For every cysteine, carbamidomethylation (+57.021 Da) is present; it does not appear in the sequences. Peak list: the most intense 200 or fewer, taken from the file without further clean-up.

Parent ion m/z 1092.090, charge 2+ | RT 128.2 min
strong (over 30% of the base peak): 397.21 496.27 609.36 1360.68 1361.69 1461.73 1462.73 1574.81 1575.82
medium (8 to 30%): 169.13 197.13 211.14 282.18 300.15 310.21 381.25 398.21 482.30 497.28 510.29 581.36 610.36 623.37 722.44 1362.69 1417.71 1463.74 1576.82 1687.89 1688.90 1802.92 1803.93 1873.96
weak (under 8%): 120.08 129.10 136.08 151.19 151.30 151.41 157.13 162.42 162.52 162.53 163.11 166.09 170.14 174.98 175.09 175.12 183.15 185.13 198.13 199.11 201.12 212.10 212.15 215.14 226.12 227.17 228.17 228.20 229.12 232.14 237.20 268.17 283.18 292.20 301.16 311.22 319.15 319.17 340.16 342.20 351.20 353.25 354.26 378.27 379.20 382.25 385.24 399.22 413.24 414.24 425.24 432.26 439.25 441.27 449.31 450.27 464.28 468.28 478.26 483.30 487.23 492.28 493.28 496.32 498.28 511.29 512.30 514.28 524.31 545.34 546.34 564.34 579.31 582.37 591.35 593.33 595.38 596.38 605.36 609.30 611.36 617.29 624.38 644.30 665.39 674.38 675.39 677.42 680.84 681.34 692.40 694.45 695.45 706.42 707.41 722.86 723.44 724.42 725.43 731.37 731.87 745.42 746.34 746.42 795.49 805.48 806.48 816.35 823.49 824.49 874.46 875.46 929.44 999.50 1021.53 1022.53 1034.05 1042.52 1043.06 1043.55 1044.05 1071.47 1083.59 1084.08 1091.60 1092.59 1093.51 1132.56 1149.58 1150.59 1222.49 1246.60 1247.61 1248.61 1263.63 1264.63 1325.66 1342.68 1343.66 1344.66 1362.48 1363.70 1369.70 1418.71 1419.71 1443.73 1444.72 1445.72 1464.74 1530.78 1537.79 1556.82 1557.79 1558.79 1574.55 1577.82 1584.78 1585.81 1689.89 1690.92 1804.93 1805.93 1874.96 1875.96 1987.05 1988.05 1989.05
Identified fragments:
- 175.12: y1
- 232.14: y2
- 319.17: y3
- 432.26: y4
- 545.34: y5
- 674.38: y6
- 745.42: y7
- 874.46: y8
- 1021.53: y9
- 1149.58: y10
- 1263.63: y11
- 1360.68: y12
- 680.84: y12++
- 1461.73: y13
- 731.37: y13++
- 1574.81: y14
- 1687.89: y15
- 1802.92: y16
- 1873.96: y17
- 1987.05: y18
- 197.13: b2
- 310.21: b3
- 381.25: b4
- 496.27: b5
- 609.36: b6
- 722.44: b7
- 823.49: b8
- 301.16: y3-H2O
- 1132.56: y10-NH3
- 1246.60: y11-NH3
- 1342.68: y12-H2O
- 1343.66: y12-NH3
- 1443.73: y13-H2O
- 722.86: y13-NH3++
- 1557.79: y14-NH3
- 1034.05: y19-NH3++
- 292.20: b3-H2O
- 478.26: b5-H2O
- 591.35: b6-H2O
- 805.48: b8-H2O
- 169.13: a2
- 353.25: a4
- 468.28: a5
- 581.36: a6
- 694.45: a7
- 795.49: a8
- 157.13: internal LA-CO
- 183.15: internal PL-CO
- 185.13: internal LA
- 199.11: internal TP
- 201.12: internal LS
- 211.14: internal PL
- 212.10: internal PN
- 215.14: internal IT
- 227.17: internal II
- 229.12: internal DI
- 282.18: internal PLA
- 300.15: internal LAD
- 340.16: internal PNQ
- 342.20: internal DII
- 397.21: internal PLAD
- 413.24: internal LADI
- 487.23: internal PNQF
- 510.29: internal PLADI
- 623.37: internal PLADII
- 120.08: immonium F
- 170.14: a2 iso1
- 198.13: b2 iso1
- 212.15: internal PL iso1
- 283.18: internal PLA iso1
- 311.22: b3 iso1
- 354.26: a4 iso1
- 382.25: b4 iso1
- 398.21: internal PLAD iso1
- 497.28: b5 iso1
- 498.28: b5 iso2
- 511.29: internal PLADI iso1
- 512.30: internal PLADI iso2
- 546.34: y5 iso1
- 582.37: a6 iso1
- 610.36: b6 iso1
- 611.36: b6 iso2
- 624.38: internal PLADII iso1
- 675.39: y6 iso1
- 681.34: y12++ iso1
- 695.45: a7 iso1
- 723.44: b7 iso1
- 731.87: y13++ iso1
- 746.42: y7 iso1
- 806.48: b8-H2O iso1
- 824.49: b8 iso1
- 875.46: y8 iso1
- 1022.53: y9 iso1
- 1150.59: y10 iso1
- 1247.61: y11-NH3 iso1
- 1248.61: y11-NH3 iso2
- 1264.63: y11 iso1
- 1344.66: y12-NH3 iso1
- 1361.69: y12 iso1
- 1362.69: y12 iso2
- 1363.70: y12 iso3
- 1444.72: y13-H2O iso1
- 1445.72: y13-H2O iso2
- 1462.73: y13 iso1
- 1463.74: y13 iso2
- 1464.74: y13 iso3
- 1558.79: y14-NH3 iso1
- 1575.82: y14 iso1
- 1576.82: y14 iso2
- 1577.82: y14 iso3
- 1688.90: y15 iso1
- 1689.89: y15 iso2
- 1803.93: y16 iso1
- 1804.93: y16 iso2
- 1805.93: y16 iso3
- 1874.96: y17 iso1
- 1875.96: y17 iso2
- 1988.05: y18 iso1
- 1989.05: y18 iso2
Sequence: VPLADIITPNQFEAELLSGR [99%]
Modifications: none | Calculated monoisotopic mass: 2182.1634 Da | Explained intensity: 87% | Bond coverage: 18 of 19 | Organism: Homo sapiens

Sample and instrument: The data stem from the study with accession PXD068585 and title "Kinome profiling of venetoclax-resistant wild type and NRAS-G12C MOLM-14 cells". Source species: Homo sapiens. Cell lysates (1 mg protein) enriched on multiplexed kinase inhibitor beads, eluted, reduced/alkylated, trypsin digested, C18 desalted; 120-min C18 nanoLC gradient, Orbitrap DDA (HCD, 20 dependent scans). The sample: strain: MOLM-14; material: cells; genotype: NRAS G12C; extract: multiplexed kinase inhibitor bead enrichment. The enzyme used for digestion was trypsin. Spectra were acquired by HCD fragmentation; the instrument was Q Exactive HF.